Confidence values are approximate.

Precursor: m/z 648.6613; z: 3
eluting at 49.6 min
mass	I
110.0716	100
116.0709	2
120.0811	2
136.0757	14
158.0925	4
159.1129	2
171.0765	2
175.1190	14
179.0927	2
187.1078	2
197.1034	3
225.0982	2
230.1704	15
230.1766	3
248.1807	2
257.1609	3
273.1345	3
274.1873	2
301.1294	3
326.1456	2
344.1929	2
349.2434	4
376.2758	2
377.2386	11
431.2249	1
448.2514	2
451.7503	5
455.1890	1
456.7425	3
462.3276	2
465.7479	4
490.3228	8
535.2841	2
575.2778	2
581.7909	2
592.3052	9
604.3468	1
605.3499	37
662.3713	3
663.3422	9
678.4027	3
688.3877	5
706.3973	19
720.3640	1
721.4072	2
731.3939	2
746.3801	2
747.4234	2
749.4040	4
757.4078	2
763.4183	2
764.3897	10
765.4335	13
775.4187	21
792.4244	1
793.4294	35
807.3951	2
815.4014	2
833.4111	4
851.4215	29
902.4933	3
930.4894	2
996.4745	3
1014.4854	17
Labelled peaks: 175.1190 is y1, 274.1873 is y2, 448.2514 is y4, 535.2841 is y5, 592.3052 is y6, 663.3422 is y7, 764.3897 is y8, 851.4215 is y9, 1014.4854 is y10, 377.2386 is b1, 490.3228 is b2, 605.3499 is b3, 706.3973 is b4, 793.4294 is b5, 930.4894 is b6, 465.7479 is b6++, 158.0925 is y1-NH3, 257.1609 is y2-NH3, 344.1929 is y3-NH3, 431.2249 is y4-NH3, 575.2778 is y6-NH3, 746.3801 is y8-H2O, 833.4111 is y9-H2O, 996.4745 is y10-H2O, 688.3877 is b4-H2O, 775.4187 is b5-H2O, 456.7425 is b6-H2O++, 581.7909 is b8-H2O++, 349.2434 is a1, 462.3276 is a2, 678.4027 is a4, 765.4335 is a5, 902.4933 is a6, 159.1129 is internal-SV-CO, 187.1078 is internal-SV, 197.1034 is internal-SH-CO, 225.0982 is internal-SH, 273.1345 is internal-HY-CO, 301.1294 is internal-HY, 326.1456 is internal-TSH, 110.0716 is immonium H, 120.0811 is immonium F, 136.0757 is immonium Y, 230.1704 is cleaved tag
Proposed peptide: [TMT6plex]-FLDTSHYSTAGSSSVR [99%]
Formula: C81[13C]4H131N22[15N]O29; Monoisotopic mass: 1942.9588 Da; Error: +1.7 ppm; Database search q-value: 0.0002; Protein: Exocyst complex component 4 (EXOC4, Q96A65); Precursor neutral mass: 1942.962 Da; Residues whose order the peaks leave open: none

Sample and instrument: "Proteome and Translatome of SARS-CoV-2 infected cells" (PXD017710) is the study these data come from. The specimen is from Homo sapiens. Recorded for this sample: run type: fraction series; material: cells; fraction: 8. Protein cleavage by trypsin. Instrument: Q Exactive HF; fragmentation: HCD.